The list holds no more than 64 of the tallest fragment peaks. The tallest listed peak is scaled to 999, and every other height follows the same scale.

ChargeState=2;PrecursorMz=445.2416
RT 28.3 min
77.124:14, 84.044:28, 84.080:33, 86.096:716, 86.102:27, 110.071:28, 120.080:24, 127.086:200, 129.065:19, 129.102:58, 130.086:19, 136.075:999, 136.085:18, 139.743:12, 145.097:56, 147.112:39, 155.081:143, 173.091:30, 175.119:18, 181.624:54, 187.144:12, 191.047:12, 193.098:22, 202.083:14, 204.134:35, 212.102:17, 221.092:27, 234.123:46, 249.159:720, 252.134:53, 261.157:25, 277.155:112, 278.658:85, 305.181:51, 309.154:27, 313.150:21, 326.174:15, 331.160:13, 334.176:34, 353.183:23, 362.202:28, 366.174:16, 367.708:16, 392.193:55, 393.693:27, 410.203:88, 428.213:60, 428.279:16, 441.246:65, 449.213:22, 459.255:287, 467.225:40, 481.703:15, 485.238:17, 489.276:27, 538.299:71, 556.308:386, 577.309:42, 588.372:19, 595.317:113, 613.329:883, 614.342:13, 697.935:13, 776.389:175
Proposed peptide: LYGPPGTGK
Reliability: 0.99
PTMs: none
Chemical formula: C41H64N10O12
Precursor error: -2.1 ppm
Explained intensity: 87%
Bond coverage: 8 of 8
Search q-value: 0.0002
Measured neutral mass: 888.469 Da
Peptide ends: one end was not made by the enzyme
Stretches of unproven order: none
Matched peaks: 84.080 imm. K-NH3 | 86.096 imm. L/I | 127.086 internal GP-CO | 129.102 y1-H2O | 130.086 y1-NH3 | 136.075 imm. Y | 147.112 y1 | 155.081 internal GP | 173.091 y4-NH3^2 | 193.098 internal YG-CO | 204.134 y2 | 221.092 internal YG | 249.159 a2 | 252.134 internal GPP | 277.155 b2 | 278.658 y6^2 | 305.181 y3 | 309.154 internal GPPG | 313.150 internal PGTG | 334.176 b3 | 353.183 internal PPGT | 362.202 y4 | 410.203 internal PPGTG | 441.246 y5-H2O | 459.255 y5 | 538.299 y6-H2O | 556.308 y6 | 595.317 y7-H2O | 613.329 y7 | 776.389 y8

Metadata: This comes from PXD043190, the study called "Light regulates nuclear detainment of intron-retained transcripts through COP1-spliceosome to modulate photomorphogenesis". Organism: Arabidopsis thaliana. The sample: genotype: DCS2 overexpression (YFP tag); treatment: immunoprecipitation bait DCS2 (YFP tag). The protease used was trypsin. Fragment spectra were generated by HCD and measured on Orbitrap Fusion.